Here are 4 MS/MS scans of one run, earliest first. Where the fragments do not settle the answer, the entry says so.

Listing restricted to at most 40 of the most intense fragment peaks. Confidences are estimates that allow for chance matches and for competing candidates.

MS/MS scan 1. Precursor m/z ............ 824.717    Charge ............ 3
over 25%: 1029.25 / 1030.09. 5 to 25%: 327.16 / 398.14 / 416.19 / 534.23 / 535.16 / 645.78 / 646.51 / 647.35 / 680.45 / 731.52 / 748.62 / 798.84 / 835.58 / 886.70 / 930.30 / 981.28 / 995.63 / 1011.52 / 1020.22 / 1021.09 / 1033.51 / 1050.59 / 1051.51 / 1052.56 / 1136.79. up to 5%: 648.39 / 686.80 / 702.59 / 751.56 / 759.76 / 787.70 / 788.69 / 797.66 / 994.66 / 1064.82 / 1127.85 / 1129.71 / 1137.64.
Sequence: EASGAPTSSKDNYLGGTSTISDN[Deamidated]AK, weak; or EASGAPTSSKDN[Deamidated]YLGGTSTISDNAK, very weak
Positional isomers that this scan does not fully resolve.
Fragment assignments, taking the likeliest candidate: 327.16: b4-H2O, 398.14: b5-H2O, 416.19: b5, 645.78: b13-H2O++, 680.45: y20-H2O+++, 886.70: y17++, 930.30: y18++, 994.66: y10, 1020.22: y20-H2O++, 1029.25: y20++, 1033.51: y11-H2O, 1051.51: y11, 1052.56: y11 isotope, 1064.82: y21++, 1136.79: y23++

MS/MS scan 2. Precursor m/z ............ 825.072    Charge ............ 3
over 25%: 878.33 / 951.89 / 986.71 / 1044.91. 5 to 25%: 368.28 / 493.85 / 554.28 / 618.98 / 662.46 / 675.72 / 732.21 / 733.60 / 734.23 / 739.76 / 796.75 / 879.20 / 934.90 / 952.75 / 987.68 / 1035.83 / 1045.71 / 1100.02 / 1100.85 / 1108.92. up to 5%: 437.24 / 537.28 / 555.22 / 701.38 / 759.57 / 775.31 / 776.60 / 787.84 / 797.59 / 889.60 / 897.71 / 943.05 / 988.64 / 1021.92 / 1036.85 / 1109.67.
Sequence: EQQN[Deamidated]AFYEILHLPNLTEEQR, weak; or EQQNAFYEILHLPN[Deamidated]LTEEQR, very weak
Positional isomers that this scan does not fully resolve.
Fragment assignments, taking the likeliest candidate: 368.28: b3-H2O, 493.85: y8++, 554.28: b5-H2O, 555.22: b5-H2O isotope, 618.98: y10++, 662.46: y5, 675.72: y11++, 701.38: b6-H2O, 732.21: y12++, 739.76: y18+++, 796.75: y13++, 878.33: y14++, 889.60: y7, 897.71: b15-H2O++, 951.89: y15++, 986.71: y8, 987.68: y8 isotope, 1021.92: b17++, 1035.83: y17-H2O++, 1044.91: y17++, 1108.92: y18++

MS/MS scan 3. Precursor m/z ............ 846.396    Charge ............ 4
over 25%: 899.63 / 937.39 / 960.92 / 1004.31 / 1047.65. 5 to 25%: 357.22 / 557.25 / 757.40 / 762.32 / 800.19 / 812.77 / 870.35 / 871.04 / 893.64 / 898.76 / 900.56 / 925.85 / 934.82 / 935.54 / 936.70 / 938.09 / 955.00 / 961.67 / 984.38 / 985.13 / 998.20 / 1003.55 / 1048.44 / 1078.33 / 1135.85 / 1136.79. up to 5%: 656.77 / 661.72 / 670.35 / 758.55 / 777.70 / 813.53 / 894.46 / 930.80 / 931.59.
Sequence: ENMEAISPLKN[Deamidated]GMVEDWDSFQAILDHTYK, very weak; or ENMEAISPLKNGMVEDWDSFQ[Deamidated]AILDHTYK, very weak
Positional isomers that this scan does not fully resolve.
Fragment assignments, taking the likeliest candidate: 357.22: b3-H2O, 670.35: b6-H2O, 800.19: y20+++, 870.35: y22+++ or y14++, 934.82: y15++, 960.92: y25+++ or y8, 984.38: y16++, 1078.33: y18++, 1135.85: y19++

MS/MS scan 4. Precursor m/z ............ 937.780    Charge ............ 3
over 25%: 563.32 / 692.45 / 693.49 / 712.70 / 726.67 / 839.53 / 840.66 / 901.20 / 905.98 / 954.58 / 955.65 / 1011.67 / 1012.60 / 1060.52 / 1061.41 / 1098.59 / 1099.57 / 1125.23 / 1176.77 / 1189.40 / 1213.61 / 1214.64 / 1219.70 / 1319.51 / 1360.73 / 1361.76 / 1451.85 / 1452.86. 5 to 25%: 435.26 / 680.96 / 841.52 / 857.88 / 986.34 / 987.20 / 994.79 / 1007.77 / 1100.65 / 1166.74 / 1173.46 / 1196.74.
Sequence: FNLDLTHPVEDGIFDSGN[Deamidated]FEQFLR, very strong
Backbone bonds with an ion: 12 of 23; From protein: Ribosomal protein eL22-like (RPL22L1, Q6P5R6); Position in protein: 16-39; Taxon: Homo sapiens
Fragment assignments: 435.26: y3, 563.32: y4, 680.96: y11++, 692.45: y5, 693.49: y5 isotope, 726.67: b13++, 839.53: y6, 840.66: y6 isotope, 857.88: b15++, 901.20: b16++, 954.58: y7, 955.65: y7 isotope, 986.34: y17++, 987.20: b18++, 1011.67: y8, 1012.60: y8 isotope, 1060.52: b19++, 1098.59: y9, 1099.57: y9 isotope, 1125.23: b20++, 1166.74: b10, 1189.40: b21++, 1213.61: y10, 1214.64: y10 isotope, 1319.51: b23++, 1360.73: y11, 1361.76: y11 isotope, 1451.85: b13, 1452.86: b13 isotope

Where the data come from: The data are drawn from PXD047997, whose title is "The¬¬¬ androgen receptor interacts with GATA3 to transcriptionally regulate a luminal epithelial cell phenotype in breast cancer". Taxon: Homo sapiens. Sample conditions: material: breast cancer cell line chromatin; extract: chromatin immunoprecipitation (RIME). Peptides were produced with trypsin as the protease. Tandem mass spectra were obtained on LTQ Orbitrap Velos by means of CID fragmentation. Fragment masses are of low resolution, good to about 0.5 m/z.